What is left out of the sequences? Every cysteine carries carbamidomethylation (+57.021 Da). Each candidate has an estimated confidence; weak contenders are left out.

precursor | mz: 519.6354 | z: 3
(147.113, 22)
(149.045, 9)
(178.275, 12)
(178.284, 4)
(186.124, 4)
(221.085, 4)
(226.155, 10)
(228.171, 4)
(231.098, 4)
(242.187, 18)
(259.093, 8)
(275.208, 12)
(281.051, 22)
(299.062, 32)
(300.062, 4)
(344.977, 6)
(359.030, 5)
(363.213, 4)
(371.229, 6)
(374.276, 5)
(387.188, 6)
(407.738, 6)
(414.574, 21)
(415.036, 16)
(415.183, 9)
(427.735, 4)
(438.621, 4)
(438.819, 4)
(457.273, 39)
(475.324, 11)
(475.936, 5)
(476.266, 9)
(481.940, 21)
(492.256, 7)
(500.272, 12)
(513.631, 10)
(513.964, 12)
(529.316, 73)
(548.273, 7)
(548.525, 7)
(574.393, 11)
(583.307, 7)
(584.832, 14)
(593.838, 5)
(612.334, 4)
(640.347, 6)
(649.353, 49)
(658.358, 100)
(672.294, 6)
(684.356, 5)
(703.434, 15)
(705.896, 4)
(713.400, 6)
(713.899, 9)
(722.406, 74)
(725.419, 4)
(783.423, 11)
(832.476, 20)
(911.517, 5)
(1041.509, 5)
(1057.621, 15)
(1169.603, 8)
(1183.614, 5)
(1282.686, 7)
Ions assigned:
ion	m/z
y1+	147.113
y2+	275.208
y3+	374.276
y4+	475.324
y5+	574.393
y6+	703.434
y7+	832.476
y9+	1057.621
y9++	529.316
y10++	593.838
y11++	658.358
y12++	722.406
y12+++	481.940
b2+	242.187
b3+	371.229
b4+	500.272
b6+	725.419
b6++	363.213
b7++	427.735
b8++	492.256
b10+	1183.614
b11+	1282.686
b12++	705.896
y7-H2O++	407.738
y10-H2O++	584.832
y11-H2O++	649.353
y12-H2O++	713.400
y12-NH3++	713.899
b10-H2O++	583.307
p-H2O+++	513.631
p-NH3+++	513.964
int(PK)	226.155
int(VK)	228.171
int(EE-CO)	231.098
int(EE)	259.093
int(KEE)	387.188
int(PKEEVT)	684.356
Hits:
1. IKEEPKEEVTVKK (firm, 99%)
Calculated mass: 1555.8821 Da
Bond coverage: 11 of 12
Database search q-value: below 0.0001
Source protein: DNA-directed RNA polymerase III subunit RPC4 (POLR3D, P05423)
Protein positions: 67-79
Organism: Homo sapiens

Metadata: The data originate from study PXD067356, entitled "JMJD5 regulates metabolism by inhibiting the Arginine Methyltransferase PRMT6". Species in the dataset: Homo sapiens and Mus musculus. Experimental condition: genotype: JMJD5 wild type. The protease used was trypsin. Acquired on Orbitrap Fusion Lumos with HCD.